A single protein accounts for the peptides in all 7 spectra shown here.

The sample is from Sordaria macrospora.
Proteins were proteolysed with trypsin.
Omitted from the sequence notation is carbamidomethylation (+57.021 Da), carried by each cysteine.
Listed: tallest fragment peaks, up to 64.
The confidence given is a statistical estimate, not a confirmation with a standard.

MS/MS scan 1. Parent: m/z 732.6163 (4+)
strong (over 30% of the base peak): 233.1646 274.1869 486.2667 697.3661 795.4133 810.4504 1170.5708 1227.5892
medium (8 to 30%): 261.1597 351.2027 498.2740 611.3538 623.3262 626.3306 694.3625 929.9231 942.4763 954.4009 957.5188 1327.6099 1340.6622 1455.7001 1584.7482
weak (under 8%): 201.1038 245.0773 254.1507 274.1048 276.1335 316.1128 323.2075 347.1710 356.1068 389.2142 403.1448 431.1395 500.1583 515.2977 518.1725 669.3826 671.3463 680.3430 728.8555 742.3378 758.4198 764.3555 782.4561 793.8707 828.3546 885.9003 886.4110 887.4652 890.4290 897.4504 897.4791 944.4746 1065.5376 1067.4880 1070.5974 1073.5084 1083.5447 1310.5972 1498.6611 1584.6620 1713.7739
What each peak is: 274.1869: y2, 389.2142: y3, 486.2667: y4, 623.3262: y5, 694.3625: y6, 795.4133: y7, 942.4763: y8, 1073.5084: y9, 1170.5708: y10, 1227.5892: y11, 1340.6622: y12, 1455.7001: y13, 1584.7482: y14, 1713.7739: y15, 885.9003: y16++, 261.1597: b2, 611.3538: b6, 758.4198: b7, 957.5188: b9, 1070.5974: b10, 233.1646: a2, 245.0773: internal-ED, 254.1507: internal-PGV, 274.1048: internal-SGE, 276.1335: internal-FQ, 316.1128: internal-GEE, 347.1710: internal-FQA, 351.2027: internal-PPGV, 403.1448: internal-SGEE, 431.1395: internal-GEED, 626.3306: internal-PPGVFQ
Putative peptide: IFPPGVFQALSGEEDLGPMFTAHPDVR
Estimated probability: 99%
Other candidates: none

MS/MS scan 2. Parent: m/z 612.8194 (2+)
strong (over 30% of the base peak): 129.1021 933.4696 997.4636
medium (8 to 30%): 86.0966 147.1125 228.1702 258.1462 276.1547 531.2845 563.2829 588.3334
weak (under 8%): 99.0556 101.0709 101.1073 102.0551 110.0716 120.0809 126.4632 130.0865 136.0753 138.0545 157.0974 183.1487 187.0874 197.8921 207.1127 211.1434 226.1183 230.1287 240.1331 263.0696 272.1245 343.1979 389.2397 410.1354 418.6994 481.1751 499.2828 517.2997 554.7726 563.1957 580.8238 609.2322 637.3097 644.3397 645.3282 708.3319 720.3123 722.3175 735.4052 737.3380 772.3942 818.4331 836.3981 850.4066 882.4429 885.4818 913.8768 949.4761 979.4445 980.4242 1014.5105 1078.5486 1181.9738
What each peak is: 147.1125: y1, 276.1547: y2, 389.2397: y3, 517.2997: y4, 588.3334: y5, 735.4052: y6, 882.4429: y7, 997.4636: y8, 563.2829: y9++, 228.1702: b2, 343.1979: b3, 637.3097: b5, 708.3319: b6, 836.3981: b7, 418.6994: b7++, 949.4761: b8, 129.1021: y1-H2O, 130.0865: y1-NH3, 258.1462: y2-H2O, 499.2828: y4-H2O, 933.4696: y8-CH4SO, 979.4445: y8-H2O, 980.4242: y8-NH3, 531.2845: y9-CH4SO++, 554.7726: y9-NH3++, 211.1434: b2-NH3, 644.3397: b6-CH4SO, 772.3942: b7-CH4SO, 885.4818: b8-CH4SO, 263.0696: internal-DM[Oxidation], 410.1354: internal-DM[Oxidation]F, 481.1751: internal-DM[Oxidation]FA, 86.0966: imm. L/I, 101.0709: imm. Q, 101.1073: imm. K, 102.0551: imm. E, 120.0809: imm. F
Putative peptide: VKDM[Oxidation]FAQIEK
Estimated probability: 99%
Other candidates: none

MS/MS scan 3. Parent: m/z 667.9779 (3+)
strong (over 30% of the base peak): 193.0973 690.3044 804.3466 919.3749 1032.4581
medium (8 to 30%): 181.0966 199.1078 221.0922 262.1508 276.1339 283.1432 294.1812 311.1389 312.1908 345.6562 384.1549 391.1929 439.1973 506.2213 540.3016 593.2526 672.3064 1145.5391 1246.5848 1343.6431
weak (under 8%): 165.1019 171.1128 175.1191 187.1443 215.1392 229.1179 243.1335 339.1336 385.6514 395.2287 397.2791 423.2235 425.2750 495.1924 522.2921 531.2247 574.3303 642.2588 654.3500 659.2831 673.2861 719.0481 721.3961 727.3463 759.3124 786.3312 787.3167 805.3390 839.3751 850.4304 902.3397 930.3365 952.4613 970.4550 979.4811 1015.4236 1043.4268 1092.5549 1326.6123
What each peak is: 175.1191: y1, 262.1508: y2, 391.1929: y3, 506.2213: y4, 593.2526: y5, 690.3044: y6, 345.6562: y6++, 804.3466: y7, 919.3749: y8, 1032.4581: y9, 1145.5391: y10, 1246.5848: y11, 1343.6431: y12, 221.0922: b2, 384.1549: b3, 531.2247: b4, 659.2831: b5, 786.3312: y7-H2O, 787.3167: y7-NH3, 902.3397: y8-NH3, 1015.4236: y9-NH3, 1326.6123: y12-NH3, 727.3463: y13-H2O++, 642.2588: b5-NH3, 839.3751: b7-H2O, 952.4613: b8-H2O, 193.0973: a2, 171.1128: internal-PT-CO, 181.0966: internal-PT-H2O, 187.1443: internal-TI-CO, 199.1078: internal-PT, 215.1392: internal-TI, 229.1179: internal-ID, 276.1339: internal-FQ, 283.1432: internal-YF-CO, 294.1812: internal-PTI-H2O, 311.1389: internal-YF, 312.1908: internal-PTI, 425.2750: internal-PTII, 439.1973: internal-YFQ, 540.3016: internal-PTIID, 654.3500: internal-PTIIDN
Putative peptide: GYYFQPTIIDNPSDESR
Estimated probability: 99%
Other candidates: none

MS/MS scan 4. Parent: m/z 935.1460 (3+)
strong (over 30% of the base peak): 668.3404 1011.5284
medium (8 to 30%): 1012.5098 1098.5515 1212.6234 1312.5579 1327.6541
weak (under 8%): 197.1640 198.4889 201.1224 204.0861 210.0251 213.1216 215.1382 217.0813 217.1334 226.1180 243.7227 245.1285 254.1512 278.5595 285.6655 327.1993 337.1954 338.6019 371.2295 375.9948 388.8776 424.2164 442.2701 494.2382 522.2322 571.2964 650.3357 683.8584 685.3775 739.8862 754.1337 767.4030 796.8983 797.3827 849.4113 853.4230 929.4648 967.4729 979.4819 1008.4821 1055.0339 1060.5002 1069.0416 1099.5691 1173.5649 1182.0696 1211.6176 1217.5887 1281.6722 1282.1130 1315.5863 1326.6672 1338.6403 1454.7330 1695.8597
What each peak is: 424.2164: y4, 571.2964: y5, 668.3404: y6, 767.4030: y7, 1011.5284: y9, 1098.5515: y10, 1326.6672: y12, 1454.7330: y13, 371.2295: b3, 442.2701: b4, 685.3775: b7, 1212.6234: b11, 796.8983: b14++, 853.4230: b15++, 213.1216: b4-NH3++, 929.4648: precursor-NH3+++, 201.1224: internal-LS, 217.1334: internal-PF-CO, 245.1285: internal-PF, 494.2382: internal-HQDL, 522.2322: internal-PFGGY
Putative peptide: KLEAGSVWINNHQDLSPFVPFGGYK
Estimated probability: 99%
Other candidates: none

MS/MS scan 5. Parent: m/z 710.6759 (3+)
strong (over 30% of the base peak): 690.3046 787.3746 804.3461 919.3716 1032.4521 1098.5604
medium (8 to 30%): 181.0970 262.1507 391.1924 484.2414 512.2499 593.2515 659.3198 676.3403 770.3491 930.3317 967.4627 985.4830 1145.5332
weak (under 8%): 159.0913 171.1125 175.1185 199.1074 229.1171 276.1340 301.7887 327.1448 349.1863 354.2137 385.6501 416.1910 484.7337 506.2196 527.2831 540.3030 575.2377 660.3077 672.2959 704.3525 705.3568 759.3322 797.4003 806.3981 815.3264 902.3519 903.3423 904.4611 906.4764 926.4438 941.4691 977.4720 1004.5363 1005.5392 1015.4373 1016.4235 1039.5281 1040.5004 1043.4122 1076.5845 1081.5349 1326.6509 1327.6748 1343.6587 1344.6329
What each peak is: 175.1185: y1, 262.1507: y2, 391.1924: y3, 506.2196: y4, 593.2515: y5, 690.3046: y6, 804.3461: y7, 919.3716: y8, 1032.4521: y9, 1145.5332: y10, 349.1863: b3, 512.2499: b4, 659.3198: b5, 787.3746: b6, 985.4830: b8, 1098.5604: b9, 575.2377: y5-H2O, 672.2959: y6-H2O, 902.3519: y8-NH3, 1015.4373: y9-NH3, 770.3491: b6-NH3, 967.4627: b8-H2O, 484.2414: b8-H2O++, 1081.5349: b9-NH3, 171.1125: internal-PT-CO, 181.0970: internal-PT-H2O, 199.1074: internal-PT, 229.1171: internal-ID, 276.1340: internal-FQ, 540.3030: internal-PTIID
Putative peptide: KGYYFQPTIIDNPSDESR
Estimated probability: 99%
Other candidates: none

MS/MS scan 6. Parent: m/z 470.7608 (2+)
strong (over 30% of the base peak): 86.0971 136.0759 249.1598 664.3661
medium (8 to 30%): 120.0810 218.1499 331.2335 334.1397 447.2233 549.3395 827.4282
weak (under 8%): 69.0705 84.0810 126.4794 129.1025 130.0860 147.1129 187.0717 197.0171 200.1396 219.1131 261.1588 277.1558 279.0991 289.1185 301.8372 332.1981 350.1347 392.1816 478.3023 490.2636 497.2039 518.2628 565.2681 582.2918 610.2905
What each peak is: 147.1129: y1, 218.1499: y2, 331.2335: y3, 478.3023: y4, 549.3395: y5, 664.3661: y6, 827.4282: y7, 277.1558: b2, 392.1816: b3, 610.2905: b5, 129.1025: y1-H2O, 130.0860: y1-NH3, 200.1396: y2-H2O, 249.1598: a2, 582.2918: a5, 187.0717: internal-DA, 219.1131: internal-AF, 261.1588: internal-FL, 279.0991: internal-YD, 332.1981: internal-AFL, 334.1397: internal-DAF, 350.1347: internal-YDA, 447.2233: internal-DAFL, 497.2039: internal-YDAF, 84.0810: imm. K-NH3, 86.0971: imm. L/I, 120.0810: imm. F, 136.0759: imm. Y
Putative peptide: IYDAFLAK
Estimated probability: 99%
Other candidates: none

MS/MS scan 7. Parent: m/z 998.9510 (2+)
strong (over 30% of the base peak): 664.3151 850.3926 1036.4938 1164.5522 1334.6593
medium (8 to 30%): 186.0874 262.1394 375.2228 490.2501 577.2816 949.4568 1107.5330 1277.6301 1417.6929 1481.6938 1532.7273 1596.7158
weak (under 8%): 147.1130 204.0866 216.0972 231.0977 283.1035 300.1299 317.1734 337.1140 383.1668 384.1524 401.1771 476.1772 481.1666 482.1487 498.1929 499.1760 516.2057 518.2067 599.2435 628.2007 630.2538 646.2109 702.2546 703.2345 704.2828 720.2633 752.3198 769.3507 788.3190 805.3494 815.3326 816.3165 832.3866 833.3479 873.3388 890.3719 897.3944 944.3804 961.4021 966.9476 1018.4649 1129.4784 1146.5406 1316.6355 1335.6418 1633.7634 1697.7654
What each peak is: 147.1130: y1, 262.1394: y2, 375.2228: y3, 490.2501: y4, 577.2816: y5, 664.3151: y6, 850.3926: y7, 949.4568: y8, 1036.4938: y9, 1107.5330: y10, 1164.5522: y11, 1277.6301: y12, 1334.6593: y13, 1481.6938: y14, 1596.7158: y15, 1697.7654: y16, 186.0874: b2, 300.1299: b3, 401.1771: b4, 516.2057: b5, 720.2633: b7, 833.3479: b8, 890.3719: b9, 961.4021: b10, 832.3866: y7-H2O, 1146.5406: y11-H2O, 1316.6355: y13-H2O, 1417.6929: y14-CH4SO, 1532.7273: y15-CH4SO, 1633.7634: y16-CH4SO, 283.1035: b3-NH3, 383.1668: b4-H2O, 384.1524: b4-NH3, 498.1929: b5-H2O, 499.1760: b5-NH3, 599.2435: b6-CH4SO, 646.2109: b6-NH3, 702.2546: b7-H2O, 703.2345: b7-NH3, 769.3507: b8-CH4SO, 815.3326: b8-H2O, 816.3165: b8-NH3, 873.3388: b9-NH3, 944.3804: b10-NH3, 805.3494: a8, 966.9476: precursor-CH4SO++, 216.0972: internal-NT, 476.1772: internal-WSSD
Putative peptide: ANNTDM[Oxidation]GLGASVWSSDLDK
Estimated probability: 99%
Other candidates: none

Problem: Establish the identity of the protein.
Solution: aldehyde dehydrogenase (NAD(+)) (SMACR_07270, A0A8S8ZUA3).

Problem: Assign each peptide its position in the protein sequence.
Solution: IFPPGVFQALSGEEDLGPMFTAHPDVR (196-222), IYDAFLAK (296-303), VKDMFAQIEK (336-345), KGYYFQPTIIDNPSDESR (364-381), GYYFQPTIIDNPSDESR (365-381), ANNTDMGLGASVWSSDLDK (407-425), KLEAGSVWINNHQDLSPFVPFGGYK (432-456).

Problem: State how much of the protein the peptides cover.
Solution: The protein has 484 residues and they cover 107 of them (22%).